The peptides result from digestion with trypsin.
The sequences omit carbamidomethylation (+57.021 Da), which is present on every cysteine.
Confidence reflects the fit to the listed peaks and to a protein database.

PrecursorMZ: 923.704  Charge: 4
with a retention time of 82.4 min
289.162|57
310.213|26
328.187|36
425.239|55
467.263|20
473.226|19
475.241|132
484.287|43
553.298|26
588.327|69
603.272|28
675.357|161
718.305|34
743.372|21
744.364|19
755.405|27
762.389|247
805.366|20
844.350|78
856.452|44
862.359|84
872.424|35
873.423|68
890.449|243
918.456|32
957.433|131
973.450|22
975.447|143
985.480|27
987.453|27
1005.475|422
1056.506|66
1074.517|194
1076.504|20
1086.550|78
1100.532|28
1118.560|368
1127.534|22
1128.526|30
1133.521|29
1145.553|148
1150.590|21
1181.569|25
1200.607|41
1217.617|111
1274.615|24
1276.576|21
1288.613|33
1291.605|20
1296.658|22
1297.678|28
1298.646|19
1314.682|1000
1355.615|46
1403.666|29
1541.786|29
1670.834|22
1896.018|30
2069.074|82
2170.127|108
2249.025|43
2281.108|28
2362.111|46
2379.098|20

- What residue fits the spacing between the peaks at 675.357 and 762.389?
  The gap comes to 87.032. The residue that fits is serine (S), residue mass 87.032.

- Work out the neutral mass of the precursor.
  The neutral mass is 3690.787 Da, from (m/z − 1.00728) × 4.

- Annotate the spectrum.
  y2 = 289.162; int(LPV) = 310.213; b3 = 328.187; int(PVID) = 425.239; y3 = 475.241; int(KQNL) = 484.287; int(PVIDQ) = 553.298; y4 = 588.327; y5 = 675.357; b6 = 718.305; y6 = 762.389; b8-18 = 844.350; b8 = 862.359; y7 = 890.449; b9-18 = 957.433; b9 = 975.447; y8 = 1005.475; b10-18 = 1056.506; b10 = 1074.517; y9 = 1118.560; b11-18 = 1127.534; b11-17 = 1128.526; b11 = 1145.553; y21^2 = 1200.607; y10 = 1217.617; y11-18 = 1296.658; y11 = 1314.682; y18 = 2069.074; y19 = 2170.127

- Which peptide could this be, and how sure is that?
  VLDM[Oxidation]QDGSIVAM[Oxidation]TETGDVKQNLPVIDQSSLWNR - 99%

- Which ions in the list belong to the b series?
  b3, b6, b8, b9, b10 and b11.

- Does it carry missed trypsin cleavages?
  1, namely after K19.

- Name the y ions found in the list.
  y2, y3, y4, y5, y6, y7, y8, y9, y10, y11, y18, y19 and y21.

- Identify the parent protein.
  Translation elongation factor IF5A C-terminal domain-containing protein (SMACR_01601, A0A8S8ZZ67), residues 108 to 140.